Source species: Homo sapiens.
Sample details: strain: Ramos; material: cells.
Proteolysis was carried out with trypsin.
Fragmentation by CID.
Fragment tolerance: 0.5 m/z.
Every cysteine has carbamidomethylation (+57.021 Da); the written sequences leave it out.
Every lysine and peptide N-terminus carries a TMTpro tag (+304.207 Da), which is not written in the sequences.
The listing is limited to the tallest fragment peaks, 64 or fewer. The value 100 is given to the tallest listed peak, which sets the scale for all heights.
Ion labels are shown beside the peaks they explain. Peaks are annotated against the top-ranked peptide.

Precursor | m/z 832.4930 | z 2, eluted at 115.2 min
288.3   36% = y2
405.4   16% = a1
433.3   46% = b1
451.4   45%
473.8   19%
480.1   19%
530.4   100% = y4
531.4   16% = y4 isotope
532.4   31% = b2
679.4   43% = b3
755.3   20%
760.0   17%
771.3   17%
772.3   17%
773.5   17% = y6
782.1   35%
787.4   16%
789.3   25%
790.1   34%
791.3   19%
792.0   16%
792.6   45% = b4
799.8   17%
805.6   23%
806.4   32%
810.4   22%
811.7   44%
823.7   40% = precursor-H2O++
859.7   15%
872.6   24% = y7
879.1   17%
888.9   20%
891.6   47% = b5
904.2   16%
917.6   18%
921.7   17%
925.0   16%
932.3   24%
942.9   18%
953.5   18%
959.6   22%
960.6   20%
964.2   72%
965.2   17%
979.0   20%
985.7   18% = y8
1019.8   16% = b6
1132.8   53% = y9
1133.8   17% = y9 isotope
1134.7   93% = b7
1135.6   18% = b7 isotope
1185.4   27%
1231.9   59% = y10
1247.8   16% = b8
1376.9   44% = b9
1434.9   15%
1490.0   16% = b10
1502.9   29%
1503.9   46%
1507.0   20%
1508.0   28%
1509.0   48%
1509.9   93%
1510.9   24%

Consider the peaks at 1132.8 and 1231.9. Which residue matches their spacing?
Here the gap is 99.1, a match for valine (V) with its residue mass of 99.1.

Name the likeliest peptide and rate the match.
QVFIVQDLEIR
Match probability: 99%

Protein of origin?
Autophagy-related protein 2 homolog B (ATG2B, Q96BY7), residues 1641 to 1651.

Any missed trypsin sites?
The peptide contains none.